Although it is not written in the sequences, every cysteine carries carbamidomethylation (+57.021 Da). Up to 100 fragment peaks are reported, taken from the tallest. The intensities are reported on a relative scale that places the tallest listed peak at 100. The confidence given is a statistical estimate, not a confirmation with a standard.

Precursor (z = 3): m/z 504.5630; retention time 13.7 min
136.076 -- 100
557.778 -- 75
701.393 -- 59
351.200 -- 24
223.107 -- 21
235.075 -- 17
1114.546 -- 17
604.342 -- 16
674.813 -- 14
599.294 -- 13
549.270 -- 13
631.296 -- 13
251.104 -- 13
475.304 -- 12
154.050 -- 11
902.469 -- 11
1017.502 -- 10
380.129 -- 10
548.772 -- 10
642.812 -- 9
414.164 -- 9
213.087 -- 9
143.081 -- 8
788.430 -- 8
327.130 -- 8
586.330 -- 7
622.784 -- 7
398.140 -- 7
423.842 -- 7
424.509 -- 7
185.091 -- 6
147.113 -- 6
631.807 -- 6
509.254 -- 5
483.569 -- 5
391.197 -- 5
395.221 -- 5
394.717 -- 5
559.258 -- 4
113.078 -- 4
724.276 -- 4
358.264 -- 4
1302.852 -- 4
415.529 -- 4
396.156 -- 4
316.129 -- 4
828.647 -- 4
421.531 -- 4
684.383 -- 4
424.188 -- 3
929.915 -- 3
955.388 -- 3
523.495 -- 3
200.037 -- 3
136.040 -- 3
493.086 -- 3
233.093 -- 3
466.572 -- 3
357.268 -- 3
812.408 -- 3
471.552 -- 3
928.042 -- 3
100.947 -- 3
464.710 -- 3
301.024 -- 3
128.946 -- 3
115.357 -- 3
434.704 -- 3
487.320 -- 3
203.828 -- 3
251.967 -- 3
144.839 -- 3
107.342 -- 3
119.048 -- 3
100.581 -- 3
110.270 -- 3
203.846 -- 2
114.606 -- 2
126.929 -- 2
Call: YSM[+15.9949]PDNSPETRAK
Estimated confidence: very strong, 99%
PTMs: oxidation on M3
Formula: C62H98N18O24S
Theoretical neutral mass: 1510.6722 Da
Precursor mass error: -3.3 ppm
Explained intensity: 75%
Annotation:
136.076 immonium Y
147.113 y1+
185.091 SP internal
213.087 PD internal
223.107 a2+
233.093 b2-H2O+
235.075 SM[+15.9949] internal
251.104 b2+
327.130 PDN internal
351.200 y6++
380.129 b3-H2O+
394.717 y7++
398.140 b3+
414.164 PDNS internal
475.304 y4+
509.254 y9++
548.772 y10-H2O++
549.270 y10-NH3++
557.778 y10++
586.330 y5-H2O+
599.294 y11-CH4SO++
604.342 y5+
622.784 y11-NH3++
631.296 y11++
642.812 y12-CH4SO++
674.813 y12++
701.393 y6+
788.430 y7+
902.469 y8+
1017.502 y9+
1114.546 y10+

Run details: Source species: Homo sapiens. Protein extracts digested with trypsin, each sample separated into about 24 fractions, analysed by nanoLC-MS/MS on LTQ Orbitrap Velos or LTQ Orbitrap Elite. The digestion used trypsin. The peptide ions were fragmented by HCD.